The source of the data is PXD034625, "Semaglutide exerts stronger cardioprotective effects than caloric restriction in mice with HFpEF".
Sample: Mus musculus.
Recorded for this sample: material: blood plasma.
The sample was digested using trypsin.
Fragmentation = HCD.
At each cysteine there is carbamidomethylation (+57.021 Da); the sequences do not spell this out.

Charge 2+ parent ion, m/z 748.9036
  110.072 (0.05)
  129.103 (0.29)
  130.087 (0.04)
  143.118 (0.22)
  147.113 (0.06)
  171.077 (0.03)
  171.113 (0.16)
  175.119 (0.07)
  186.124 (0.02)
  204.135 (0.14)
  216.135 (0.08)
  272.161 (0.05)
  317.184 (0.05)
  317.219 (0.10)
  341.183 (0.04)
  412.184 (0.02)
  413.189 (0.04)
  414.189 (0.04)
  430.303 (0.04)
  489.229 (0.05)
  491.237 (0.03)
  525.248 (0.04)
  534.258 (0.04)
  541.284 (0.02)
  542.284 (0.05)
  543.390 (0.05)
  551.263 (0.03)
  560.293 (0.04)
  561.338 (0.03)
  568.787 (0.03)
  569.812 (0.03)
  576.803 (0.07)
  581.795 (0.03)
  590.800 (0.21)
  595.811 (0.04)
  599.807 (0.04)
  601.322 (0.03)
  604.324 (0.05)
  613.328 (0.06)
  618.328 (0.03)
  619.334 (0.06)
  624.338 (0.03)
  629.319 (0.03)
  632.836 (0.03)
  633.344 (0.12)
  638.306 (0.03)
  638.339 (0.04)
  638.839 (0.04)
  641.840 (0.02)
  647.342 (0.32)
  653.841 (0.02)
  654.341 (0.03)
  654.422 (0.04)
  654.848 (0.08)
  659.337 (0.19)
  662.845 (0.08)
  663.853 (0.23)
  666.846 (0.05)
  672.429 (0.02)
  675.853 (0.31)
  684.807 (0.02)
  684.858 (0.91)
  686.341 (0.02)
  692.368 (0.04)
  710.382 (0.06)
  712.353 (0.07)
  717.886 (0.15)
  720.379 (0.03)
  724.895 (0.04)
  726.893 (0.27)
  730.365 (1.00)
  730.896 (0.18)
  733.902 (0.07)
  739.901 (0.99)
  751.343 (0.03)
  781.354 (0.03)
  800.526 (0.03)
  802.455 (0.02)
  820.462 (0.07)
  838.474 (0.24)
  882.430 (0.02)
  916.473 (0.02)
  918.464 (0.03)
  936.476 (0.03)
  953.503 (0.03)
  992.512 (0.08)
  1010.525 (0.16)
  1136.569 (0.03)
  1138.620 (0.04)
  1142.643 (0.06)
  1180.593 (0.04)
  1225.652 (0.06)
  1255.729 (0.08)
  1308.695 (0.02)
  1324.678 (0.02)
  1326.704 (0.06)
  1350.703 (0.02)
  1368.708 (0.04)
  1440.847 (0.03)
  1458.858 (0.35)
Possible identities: {"AVTSKGDKELLIGK with a calcium ion in place of two protons (+37.947 Da); the site is not settled": "90%"}
Matched peaks:
739.901 → parent-H2O 2+
647.342 → b12 2+
675.853 → b13 2+
129.103 → y1-H2O
838.474 → y7
663.853 → y12 2+
143.118 → a2
590.800 → b11 2+
659.337 → b7
171.113 → b2
1010.525 → y9
204.135 → y2
317.219 → y3
654.848 → y12-H2O 2+
216.135 → int SK
992.512 → y9-H2O
820.462 → y7-H2O
710.382 → y6
147.113 → y1
1326.704 → y12
613.328 → y11 2+
1225.652 → y11
272.161 → b3
666.846 → b13-H2O 2+
317.184 → int TSK
543.390 → y5
604.324 → y11-H2O 2+
1180.593 → b11
430.303 → y4
638.839 → b12-H2O 2+ isotope
1138.620 → y10
341.183 → b4-H2O
692.368 → y6-H2O
638.339 → b12-H2O 2+
130.087 → y1-NH3
534.258 → b10 2+
525.248 → b10-H2O 2+
569.812 → y10 2+
936.476 → y8-NH3
953.503 → y8
581.795 → b11-H2O 2+
186.124 → y2-H2O
1308.695 → y12-H2O
1350.703 → b13